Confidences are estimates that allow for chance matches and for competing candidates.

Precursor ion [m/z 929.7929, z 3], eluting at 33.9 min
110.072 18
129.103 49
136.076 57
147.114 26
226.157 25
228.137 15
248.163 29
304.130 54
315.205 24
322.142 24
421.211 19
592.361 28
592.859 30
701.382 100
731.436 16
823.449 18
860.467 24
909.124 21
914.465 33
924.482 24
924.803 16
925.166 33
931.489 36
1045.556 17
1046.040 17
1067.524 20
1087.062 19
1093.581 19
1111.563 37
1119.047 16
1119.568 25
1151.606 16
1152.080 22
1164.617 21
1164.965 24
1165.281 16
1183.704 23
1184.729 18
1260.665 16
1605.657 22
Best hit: GTYVMM(ox)FDHYEDVPKNIAEGIITK (50%); else GTYVM(ox)MFDHYEDVPKNIAEGIITK (40%)
The site of the modification is ambiguous.
Organism: Acididesulfobacillus acetoxydans | Neutral mass: 2786.357 Da
Fragment ions under the best match:
immonium H	110.07
y1-18	129.10
immonium Y	136.08
y1	147.11
y2	248.16
b3-18	304.13
b3	322.14
b4	421.21
y11^2+	592.36
y11^2+ 13C	592.86
y7	731.44
y11	1183.70

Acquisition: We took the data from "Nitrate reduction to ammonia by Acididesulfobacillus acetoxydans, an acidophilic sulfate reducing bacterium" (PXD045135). Sample origin: Acididesulfobacillus acetoxydans. Sample details: strain: DSM 29876; material: cells; medium: anoxic basal medium with glycerol and yeast extract; time: mid-exponential phase; treatment: sulfate as electron acceptor (20 mM sulfate). Enzyme used for proteolysis: trypsin. Acquisition: HCD on Orbitrap Exploris 480.